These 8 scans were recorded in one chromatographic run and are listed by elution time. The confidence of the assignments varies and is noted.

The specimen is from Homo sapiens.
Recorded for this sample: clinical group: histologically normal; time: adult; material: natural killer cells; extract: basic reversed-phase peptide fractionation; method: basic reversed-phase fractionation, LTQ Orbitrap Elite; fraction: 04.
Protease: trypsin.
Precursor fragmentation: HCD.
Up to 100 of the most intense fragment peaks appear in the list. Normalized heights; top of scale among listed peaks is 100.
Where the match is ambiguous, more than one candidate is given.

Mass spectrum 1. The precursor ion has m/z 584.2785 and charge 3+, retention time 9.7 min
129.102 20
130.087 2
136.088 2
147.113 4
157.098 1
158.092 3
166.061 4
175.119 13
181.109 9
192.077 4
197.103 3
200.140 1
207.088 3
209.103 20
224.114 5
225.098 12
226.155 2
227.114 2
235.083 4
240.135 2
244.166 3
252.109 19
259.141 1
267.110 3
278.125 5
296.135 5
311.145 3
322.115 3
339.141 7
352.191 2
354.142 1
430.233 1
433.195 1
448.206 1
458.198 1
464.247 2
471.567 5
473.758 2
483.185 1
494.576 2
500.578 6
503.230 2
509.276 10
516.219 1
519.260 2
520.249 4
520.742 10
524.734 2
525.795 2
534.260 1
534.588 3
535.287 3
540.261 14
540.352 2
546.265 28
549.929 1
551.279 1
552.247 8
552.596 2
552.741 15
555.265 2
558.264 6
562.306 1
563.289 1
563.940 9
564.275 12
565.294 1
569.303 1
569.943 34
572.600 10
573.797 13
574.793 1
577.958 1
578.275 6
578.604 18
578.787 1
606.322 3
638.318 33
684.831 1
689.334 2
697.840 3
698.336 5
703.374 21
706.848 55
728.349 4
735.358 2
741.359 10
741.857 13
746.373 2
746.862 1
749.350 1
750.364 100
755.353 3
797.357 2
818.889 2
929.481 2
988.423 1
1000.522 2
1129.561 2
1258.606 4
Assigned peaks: 175.119: y1; 464.247: y4; 535.287: y5; 606.322: y6; 703.374: y7; 352.191: y7++; 473.758: y9++; 509.276: y10++; 573.797: y11++; 638.318: y12++; 706.848: y13++; 471.567: y13+++; 750.364: y14++; 500.578: y14+++; 818.889: y15++; 546.265: y15+++; 252.109: b2; 339.141: b3; 524.734: b9++; 158.092: y1-NH3; 259.141: y2-NH3; 929.481: y9-NH3; 1000.522: y10-NH3; 1129.561: y11-NH3; 1258.606: y12-NH3; 697.840: y13-H2O++; 698.336: y13-NH3++; 741.359: y14-H2O++; 741.857: y14-NH3++; 516.219: b9-NH3++; 224.114: a2; 311.145: a3; 578.275: precursor-H2O+++; 578.604: precursor-NH3+++; 197.103: HS-CO internal; 207.088: HS-H2O internal; 225.098: HS internal; 240.135: PAA internal; 267.110: HE internal; 354.142: SHE internal; 483.185: SHEE internal
Peptide call: [Carbamyl]-AHSHEEASRPAATSTR [99%]
PTMs: carbamylation on the N-terminus
Formula: C69H111N27O27
From protein: Signal-induced proliferation-associated protein 1 (SIPA1, Q96FS4)
Protein positions: 72-87
Species: Homo sapiens
Order not fixed by the main ion series: S8-R9, T13-T15

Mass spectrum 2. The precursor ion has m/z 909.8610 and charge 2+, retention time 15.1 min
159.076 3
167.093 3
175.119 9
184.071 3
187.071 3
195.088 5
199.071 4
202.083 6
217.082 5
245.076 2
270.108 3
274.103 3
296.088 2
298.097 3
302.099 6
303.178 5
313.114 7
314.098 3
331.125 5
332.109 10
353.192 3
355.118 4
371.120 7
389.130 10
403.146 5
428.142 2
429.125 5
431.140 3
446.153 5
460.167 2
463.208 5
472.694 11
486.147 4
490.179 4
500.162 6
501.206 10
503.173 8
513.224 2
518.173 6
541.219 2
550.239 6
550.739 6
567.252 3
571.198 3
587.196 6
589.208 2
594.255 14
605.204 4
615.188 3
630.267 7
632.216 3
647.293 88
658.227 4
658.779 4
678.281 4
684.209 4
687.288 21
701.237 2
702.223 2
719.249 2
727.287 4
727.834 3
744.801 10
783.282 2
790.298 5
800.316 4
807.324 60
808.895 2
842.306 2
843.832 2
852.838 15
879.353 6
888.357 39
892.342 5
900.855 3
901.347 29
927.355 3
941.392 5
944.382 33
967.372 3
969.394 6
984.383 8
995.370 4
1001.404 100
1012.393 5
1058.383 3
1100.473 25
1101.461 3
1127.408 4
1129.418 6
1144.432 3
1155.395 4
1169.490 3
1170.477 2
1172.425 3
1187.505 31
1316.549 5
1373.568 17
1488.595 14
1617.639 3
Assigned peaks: 175.119: y1; 303.178: y2; 463.208: y3; 550.239: y4; 647.293: y5; 807.324: y6; 944.382: y7; 1001.404: y8; 501.206: y8++; 1100.473: y9; 550.739: y9++; 1187.505: y10; 594.255: y10++; 1316.549: y11; 658.779: y11++; 1373.568: y12; 687.288: y12++; 1488.595: y13; 744.801: y13++; 1617.639: y14; 852.838: y15++; 202.083: b2; 331.125: b3; 446.153: b4; 503.173: b5; 632.216: b6; 719.249: b7; 1012.393: b10; 1172.425: b11; 630.267: y5-NH3; 790.298: y6-NH3; 927.355: y7-NH3; 984.383: y8-NH3; 1169.490: y10-H2O; 1170.477: y10-NH3; 678.281: y12-H2O++; 843.832: y15-H2O++; 184.071: b2-H2O; 313.114: b3-H2O; 428.142: b4-H2O; 701.237: b7-H2O; 1144.432: a11; 900.855: precursor-H2O++; 901.347: precursor-NH3++; 159.076: GE-CO internal; 167.093: GH-CO internal; 187.071: GE internal; 195.088: GH internal; 199.071: SE-H2O internal; 217.082: SE internal; 245.076: ED internal; 274.103: GES internal; 298.097: HC[Carbamidomethyl] internal; 302.099: EDG internal; 314.098: SED-H2O internal; 332.109: SED internal; 355.118: GHC[Carbamidomethyl] internal; 389.130: SEDG internal; 431.140: EDGE internal
Peptide call: [Carbamyl]-ASEDGESVGHC[Carbamidomethyl]PSC[Carbamidomethyl]QR [99%]
PTMs: carbamylation on the N-terminus, carbamidomethylation on C11 and carbamidomethylation on C14
Formula: C68H107N25O30S2
From protein: Chloride intracellular channel protein 3 (CLIC3, O95833)
Protein positions: 12-27
Species: Homo sapiens
Order not fixed by the main ion series: none

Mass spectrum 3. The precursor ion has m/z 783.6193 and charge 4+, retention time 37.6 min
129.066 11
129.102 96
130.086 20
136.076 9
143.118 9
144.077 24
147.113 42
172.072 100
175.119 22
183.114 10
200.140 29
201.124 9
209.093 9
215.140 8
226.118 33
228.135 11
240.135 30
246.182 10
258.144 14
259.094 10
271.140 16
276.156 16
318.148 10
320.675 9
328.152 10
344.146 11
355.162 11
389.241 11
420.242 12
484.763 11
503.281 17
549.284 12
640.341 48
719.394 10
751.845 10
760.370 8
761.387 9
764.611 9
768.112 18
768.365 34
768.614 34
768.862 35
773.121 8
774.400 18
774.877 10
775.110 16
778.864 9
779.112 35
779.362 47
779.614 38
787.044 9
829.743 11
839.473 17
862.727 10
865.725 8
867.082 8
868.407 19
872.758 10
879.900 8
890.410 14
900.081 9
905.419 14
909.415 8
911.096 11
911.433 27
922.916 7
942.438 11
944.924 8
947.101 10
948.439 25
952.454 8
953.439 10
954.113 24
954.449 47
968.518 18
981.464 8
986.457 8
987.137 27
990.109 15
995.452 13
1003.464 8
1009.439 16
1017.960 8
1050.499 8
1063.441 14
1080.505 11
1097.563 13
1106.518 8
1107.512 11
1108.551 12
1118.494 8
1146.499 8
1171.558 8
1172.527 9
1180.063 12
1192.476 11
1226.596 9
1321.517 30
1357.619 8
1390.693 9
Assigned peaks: 147.113: y1; 276.156: y2; 389.241: y3; 503.281: y4; 640.341: y5; 320.675: y5++; 839.473: y7; 420.242: y7++; 968.518: y8; 484.763: y8++; 1097.563: y9; 549.284: y9++; 1226.596: y10; 1180.063: y19++; 787.044: y19+++; 829.743: y20+++; 872.758: y21+++; 911.096: y22+++; 954.113: y23+++; 987.137: y24+++; 172.072: b1; 271.140: b2; 1146.499: b18++; 995.452: b24+++; 129.102: y1-H2O; 130.086: y1-NH3; 258.144: y2-H2O; 1171.558: y19-NH3++; 879.900: b14-NH3++; 144.077: a1; 778.864: precursor-H2O++++; 779.112: precursor-NH3++++; 344.146: VED internal; 779.362: precursor-NH3++++ isotope; 779.614: precursor-NH3++++ 2nd isotope; 911.433: y22+++ isotope; 954.449: y23+++ isotope
Peptide call: [Carbamyl]-QVEDEKNSFREQLEEEEEAKHNLEK isolated at M+1 [85%]
PTMs: carbamylation on the N-terminus
Formula: C130H204N38O52
From protein: Myosin-9 (MYH9, P35579)
Protein positions: 1333-1357
Species: Homo sapiens
Order not fixed by the main ion series: N7-E15, A19-K20

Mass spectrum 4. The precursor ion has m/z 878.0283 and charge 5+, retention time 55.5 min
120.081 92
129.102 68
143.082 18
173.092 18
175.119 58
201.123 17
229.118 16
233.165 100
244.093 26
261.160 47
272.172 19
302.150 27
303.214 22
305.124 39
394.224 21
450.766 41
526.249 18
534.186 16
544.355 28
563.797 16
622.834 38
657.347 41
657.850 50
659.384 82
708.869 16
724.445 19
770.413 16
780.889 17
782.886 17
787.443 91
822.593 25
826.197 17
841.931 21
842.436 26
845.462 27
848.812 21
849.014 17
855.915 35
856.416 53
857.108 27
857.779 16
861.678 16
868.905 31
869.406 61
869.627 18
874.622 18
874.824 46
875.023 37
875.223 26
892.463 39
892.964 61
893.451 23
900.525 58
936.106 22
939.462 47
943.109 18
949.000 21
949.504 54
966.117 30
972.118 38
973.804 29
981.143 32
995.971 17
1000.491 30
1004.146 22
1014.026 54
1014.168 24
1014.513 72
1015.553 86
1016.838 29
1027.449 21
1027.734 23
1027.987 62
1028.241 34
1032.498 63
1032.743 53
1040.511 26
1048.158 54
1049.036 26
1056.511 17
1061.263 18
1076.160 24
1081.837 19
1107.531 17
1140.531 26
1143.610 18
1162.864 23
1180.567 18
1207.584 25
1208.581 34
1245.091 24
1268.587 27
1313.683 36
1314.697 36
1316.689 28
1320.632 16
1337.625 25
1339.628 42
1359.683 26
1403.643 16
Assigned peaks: 175.119: y1; 303.214: y2; 544.355: y4; 659.384: y5; 787.443: y6; 394.224: y6++; 900.525: y7; 450.766: y7++; 1015.553: y8; 1143.610: y9; 622.834: y10++; 1359.683: y11; 936.106: y23+++; 973.804: y24+++; 261.160: b2; 1027.449: b8; 1140.531: b9; 1268.587: b10; 1339.628: b11; 943.109: b23+++; 972.118: b24+++; 1048.158: b26+++; 1081.837: b27+++; 1162.864: b29+++; 770.413: y6-NH3; 563.797: y9-NH3++; 233.165: a2; 874.622: precursor-NH3^5; 120.081: Imm-F; 874.824: precursor-NH3^5 isotope; 875.023: precursor-NH3^5 2nd isotope; 875.223: precursor-NH3^5 3rd isotope
Peptide call: FLEN[Deamidated]EHQQLQAKIEC[Carbamidomethyl]LQGDRDLC[Carbamidomethyl]SLDTQDLQDQLKR [40%]; or FLENEHQQ[Deamidated]LQAKIEC[Carbamidomethyl]LQGDRDLC[Carbamidomethyl]SLDTQDLQDQLKR [30%]; or FLENEHQ[Deamidated]QLQAKIEC[Carbamidomethyl]LQGDRDLC[Carbamidomethyl]SLDTQDLQDQLKR [25%]
The fragments leave the site open.
From protein: TRAF3-interacting JNK-activating modulator (TRAF3IP3, Q9Y228)
Protein positions: 366-401
Species: Homo sapiens

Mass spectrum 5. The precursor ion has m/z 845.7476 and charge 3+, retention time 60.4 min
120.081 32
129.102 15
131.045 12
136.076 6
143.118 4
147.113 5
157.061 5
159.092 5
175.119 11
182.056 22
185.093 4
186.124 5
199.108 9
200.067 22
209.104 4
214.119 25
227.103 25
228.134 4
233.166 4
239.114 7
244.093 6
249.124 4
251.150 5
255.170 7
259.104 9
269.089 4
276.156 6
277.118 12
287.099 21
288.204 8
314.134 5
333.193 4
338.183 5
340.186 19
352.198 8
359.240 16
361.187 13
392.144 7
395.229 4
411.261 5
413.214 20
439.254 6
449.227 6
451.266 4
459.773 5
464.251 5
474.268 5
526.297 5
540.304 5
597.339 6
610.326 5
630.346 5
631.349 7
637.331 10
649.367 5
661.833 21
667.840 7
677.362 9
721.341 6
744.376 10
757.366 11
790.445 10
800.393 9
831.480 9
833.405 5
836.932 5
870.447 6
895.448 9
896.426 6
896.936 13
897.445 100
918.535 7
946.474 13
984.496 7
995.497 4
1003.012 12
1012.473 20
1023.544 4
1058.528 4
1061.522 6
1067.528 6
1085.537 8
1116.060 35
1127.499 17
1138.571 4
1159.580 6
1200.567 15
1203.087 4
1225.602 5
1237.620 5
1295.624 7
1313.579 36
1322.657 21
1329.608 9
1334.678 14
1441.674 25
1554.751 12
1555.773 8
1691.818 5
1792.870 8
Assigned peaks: 175.119: y1; 359.240: y3; 474.268: y4; 637.331: y5; 800.393: y6; 897.445: y7; 449.227: y7++; 1012.473: y8; 1127.499: y9; 1313.579: y10; 1441.674: y11; 721.341: y11++; 1554.751: y12; 1691.818: y13; 1792.870: y14; 896.936: y14++; 946.474: y15++; 1003.012: y16++; 1067.528: y17++; 1116.060: y18++; 744.376: y18+++; 1159.580: y19++; 1203.087: y20++; 131.045: b1; 1058.528: y17-H2O++; 200.067: b2-H2O; 287.099: b3-H2O; 185.093: SP internal; 199.108: PE-CO internal; 227.103: PE internal; 239.114: TH internal; 251.150: HL internal; 314.134: SPE internal; 338.183: VTH internal; 340.186: PEL internal; 352.198: THL internal; 439.254: PELV internal; 451.266: LVTH internal; 540.304: PELVT internal; 677.362: PELVTH internal; 136.076: Imm-Y; 159.092: Imm-W
Peptide call: [Carbamyl]-SSSPELVTHLKWDDPYYDIAR [99%]
PTMs: carbamylation on the N-terminus
Formula: C114H167N29O37
From protein: Rho GTPase-activating protein 1 (ARHGAP1, Q07960)
Protein positions: 49-69
Species: Homo sapiens
Order not fixed by the main ion series: I19-A20

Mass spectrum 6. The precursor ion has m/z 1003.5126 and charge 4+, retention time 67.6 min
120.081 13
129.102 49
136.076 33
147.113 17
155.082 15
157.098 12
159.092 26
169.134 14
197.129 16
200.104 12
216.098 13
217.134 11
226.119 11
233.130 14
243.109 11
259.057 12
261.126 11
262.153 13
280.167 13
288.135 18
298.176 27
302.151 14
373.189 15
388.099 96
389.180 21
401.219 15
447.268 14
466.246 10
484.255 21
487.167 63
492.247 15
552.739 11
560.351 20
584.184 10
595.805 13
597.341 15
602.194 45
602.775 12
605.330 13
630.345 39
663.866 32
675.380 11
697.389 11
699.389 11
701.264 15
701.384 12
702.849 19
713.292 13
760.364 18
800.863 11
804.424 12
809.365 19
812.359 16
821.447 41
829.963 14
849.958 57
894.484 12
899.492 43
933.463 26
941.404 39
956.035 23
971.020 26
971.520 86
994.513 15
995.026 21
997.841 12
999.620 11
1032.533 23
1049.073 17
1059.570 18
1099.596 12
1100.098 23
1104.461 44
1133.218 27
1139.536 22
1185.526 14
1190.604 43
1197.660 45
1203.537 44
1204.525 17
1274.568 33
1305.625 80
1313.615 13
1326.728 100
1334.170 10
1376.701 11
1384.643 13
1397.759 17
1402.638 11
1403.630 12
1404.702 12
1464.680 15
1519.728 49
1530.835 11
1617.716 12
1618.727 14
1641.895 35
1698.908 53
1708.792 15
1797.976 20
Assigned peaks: 147.113: y1; 630.345: y5; 701.384: y6; 1059.570: y9; 1326.728: y12; 663.866: y12++; 1397.759: y13; 699.389: y13++; 1641.895: y15; 821.447: y15++; 1698.908: y16; 849.958: y16++; 1797.976: y17; 899.492: y17++; 956.035: y18++; 1049.073: y19++; 1099.596: y20++; 1197.660: y22++; 713.292: b6; 812.359: b7; 941.404: b8; 1104.461: b9; 552.739: b9++; 1203.537: b10; 1274.568: b11; 1402.638: b12; 1617.716: b14; 809.365: b14++; 129.102: y1-H2O; 1139.536: b10-CH4SO; 1185.526: b10-H2O; 155.082: GP internal; 157.098: VG internal; 169.134: PV-CO internal; 197.129: PV internal; 200.104: AQ internal; 216.098: NT internal; 226.119: APG internal; 243.109: QN internal; 280.167: TPV-H2O internal; 288.135: TW internal; 298.176: TPV internal; 302.151: GPF internal; 373.189: GPFA internal; 401.219: TWL internal; 484.255: PVTW internal; 597.341: PVTWL internal; 120.081: Imm-F; 136.076: Imm-Y; 159.092: Imm-W; 1100.098: y20++ isotope; 1403.630: b12 isotope; 1618.727: b14 isotope
Peptide call: EALDHM[Oxidation]VEYVAQNTPVTWLVGPFAPGITEKAPEEKK [99%]
PTMs: oxidation on M6
Formula: C182H280N44O56S
From protein: Perilipin-3 (PLIN3, O60664)
Protein positions: 399-434
Species: Homo sapiens
Order not fixed by the main ion series: E1-M6, N13-T14, P15-V16, P22-F23, P25-I27, T28-K30, P32-K35

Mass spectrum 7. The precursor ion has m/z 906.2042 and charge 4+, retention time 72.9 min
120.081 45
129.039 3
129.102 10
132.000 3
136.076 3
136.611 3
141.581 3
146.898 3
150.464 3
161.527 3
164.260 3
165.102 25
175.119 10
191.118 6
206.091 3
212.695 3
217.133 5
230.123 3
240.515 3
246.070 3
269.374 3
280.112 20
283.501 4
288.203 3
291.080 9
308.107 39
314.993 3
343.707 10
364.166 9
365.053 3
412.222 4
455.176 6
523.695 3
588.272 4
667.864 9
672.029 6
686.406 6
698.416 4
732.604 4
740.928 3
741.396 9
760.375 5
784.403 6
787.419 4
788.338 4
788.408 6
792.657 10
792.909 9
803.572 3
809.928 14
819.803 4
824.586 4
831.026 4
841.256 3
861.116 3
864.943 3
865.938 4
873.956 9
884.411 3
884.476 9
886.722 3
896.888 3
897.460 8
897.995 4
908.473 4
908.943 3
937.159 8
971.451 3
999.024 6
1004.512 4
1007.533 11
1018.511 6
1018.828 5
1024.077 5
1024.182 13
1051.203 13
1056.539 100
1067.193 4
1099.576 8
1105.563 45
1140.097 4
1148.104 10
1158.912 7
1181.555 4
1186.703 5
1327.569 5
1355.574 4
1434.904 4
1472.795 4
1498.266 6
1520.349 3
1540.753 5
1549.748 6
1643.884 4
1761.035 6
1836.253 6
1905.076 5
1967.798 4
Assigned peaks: 175.119: y1; 686.406: y6; 343.707: y6++; 667.864: y12++; 741.396: y13++; 809.928: y14++; 873.956: y15++; 1007.533: y18++; 672.029: y18+++; 1099.576: y20++; 1148.104: y21++; 1024.182: y27+++; 1056.539: y28+++; 792.657: y28++++; 1105.563: y29+++; 1158.912: y30+++; 308.107: b2; 455.176: b3; 1327.569: b10; 784.403: y7-NH3; 884.476: y8-H2O; 864.943: y15-H2O++; 999.024: y18-NH3++; 280.112: a2; 120.081: Imm-F; 792.909: y28++++ isotope
Peptide call: FC[Carbamidomethyl]FPFDVEREPPSPAVQHFTFALTDLAGNRR [90%]
PTMs: carbamidomethylation on C2
Formula: C165H241N45O46S
From protein: DENN domain-containing protein 1C (DENND1C, Q8IV53)
Protein positions: 51-81
Species: Homo sapiens
Order not fixed by the main ion series: F5-E10, P12-S13, P14-V16, T20-D25, L26-R30

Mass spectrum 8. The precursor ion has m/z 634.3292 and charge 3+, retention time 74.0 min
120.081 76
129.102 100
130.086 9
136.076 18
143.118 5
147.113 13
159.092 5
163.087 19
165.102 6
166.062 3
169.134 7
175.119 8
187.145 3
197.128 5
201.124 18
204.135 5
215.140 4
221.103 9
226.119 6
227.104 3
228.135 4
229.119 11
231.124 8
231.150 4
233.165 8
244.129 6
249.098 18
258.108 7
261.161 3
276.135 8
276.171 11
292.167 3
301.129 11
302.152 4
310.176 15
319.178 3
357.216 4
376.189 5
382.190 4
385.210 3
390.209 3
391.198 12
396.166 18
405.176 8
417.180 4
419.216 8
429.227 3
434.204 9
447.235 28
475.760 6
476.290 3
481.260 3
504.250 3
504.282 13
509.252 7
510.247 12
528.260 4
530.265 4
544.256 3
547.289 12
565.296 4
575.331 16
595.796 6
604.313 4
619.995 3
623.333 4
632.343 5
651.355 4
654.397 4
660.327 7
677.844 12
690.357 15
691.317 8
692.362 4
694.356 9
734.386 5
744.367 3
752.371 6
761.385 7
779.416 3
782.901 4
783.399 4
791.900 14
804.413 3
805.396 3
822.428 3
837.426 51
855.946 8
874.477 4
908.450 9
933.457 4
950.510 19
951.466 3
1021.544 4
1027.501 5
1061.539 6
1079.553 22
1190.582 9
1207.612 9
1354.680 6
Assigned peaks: 147.113: y1; 310.176: y2; 447.235: y3; 575.331: y4; 690.357: y5; 837.426: y6; 419.216: y6++; 950.510: y7; 475.760: y7++; 1079.553: y8; 1207.612: y9; 604.313: y9++; 1354.680: y10; 677.844: y10++; 734.386: y11++; 791.900: y12++; 855.946: y13++; 319.178: b2; 434.204: b3; 547.289: b4; 694.356: b5; 951.466: b7; 129.102: y1-H2O; 130.086: y1-NH3; 292.167: y2-H2O; 429.227: y3-H2O; 1061.539: y8-H2O; 1190.582: y9-NH3; 595.796: y9-NH3++; 782.901: y12-H2O++; 302.152: b2-NH3; 417.180: b3-NH3; 530.265: b4-NH3; 805.396: b6-NH3; 163.087: a1; 201.124: DI-CO internal; 229.119: DI internal; 233.165: IF-CO internal; 244.129: KD internal; 258.108: QE internal; 261.161: IF internal; 276.135: FQ internal; 301.129: HY internal; 357.216: KDI internal; 376.189: DIF internal; 391.198: FDK internal; 405.176: FQE internal; 504.282: KDIF internal; 528.260: FDKH internal; 544.256: DKHY internal; 120.081: Imm-F; 136.076: Imm-Y; 783.399: y12-H2O++ isotope
Peptide call: [Carbamyl]-FKDIFQEIFDKHYK [99%]
PTMs: carbamylation on the N-terminus
Formula: C91H129N21O24
From protein: Isocitrate dehydrogenase [NADP], mitochondrial (IDH2, P48735)
Protein positions: 262-275
Species: Homo sapiens
Order not fixed by the main ion series: none